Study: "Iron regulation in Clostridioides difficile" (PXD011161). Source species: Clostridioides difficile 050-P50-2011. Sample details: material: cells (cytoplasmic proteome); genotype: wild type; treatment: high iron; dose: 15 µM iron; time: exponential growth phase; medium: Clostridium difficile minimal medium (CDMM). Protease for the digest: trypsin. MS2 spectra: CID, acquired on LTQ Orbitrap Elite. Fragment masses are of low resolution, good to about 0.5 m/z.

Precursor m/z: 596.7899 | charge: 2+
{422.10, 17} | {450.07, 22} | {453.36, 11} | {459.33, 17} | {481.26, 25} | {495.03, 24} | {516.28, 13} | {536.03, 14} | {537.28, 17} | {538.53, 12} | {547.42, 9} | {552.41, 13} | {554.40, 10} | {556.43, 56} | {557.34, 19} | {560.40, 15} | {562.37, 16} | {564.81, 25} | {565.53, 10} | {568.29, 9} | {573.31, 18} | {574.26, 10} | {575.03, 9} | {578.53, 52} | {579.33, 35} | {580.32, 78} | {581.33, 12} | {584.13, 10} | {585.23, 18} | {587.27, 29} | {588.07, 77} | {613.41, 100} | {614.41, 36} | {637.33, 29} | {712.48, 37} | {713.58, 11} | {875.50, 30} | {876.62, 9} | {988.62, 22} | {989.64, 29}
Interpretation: GM[Oxidation]LM[Dioxidation]VGPPGTGK
How sure: 0.90
Chemical formula: C49H85N13O17S2
Precursor mass error: +2.1 ppm
Bonds covered: 7 of 11
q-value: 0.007
Observed mass: 1191.565 Da
Fragment ions: 459.33: y5, 481.26: b4, 495.03: y10++, 552.41: a5, 556.43: y6, 557.34: y6 iso1, 562.37: b5-H2O, 580.32: b5, 581.33: b5 iso1, 588.07: p-H2O++, 613.41: y7, 614.41: y7 iso1, 637.33: b6, 712.48: y8, 713.58: y8 iso1, 875.50: y9, 876.62: y9 iso1, 988.62: y10, 989.64: b10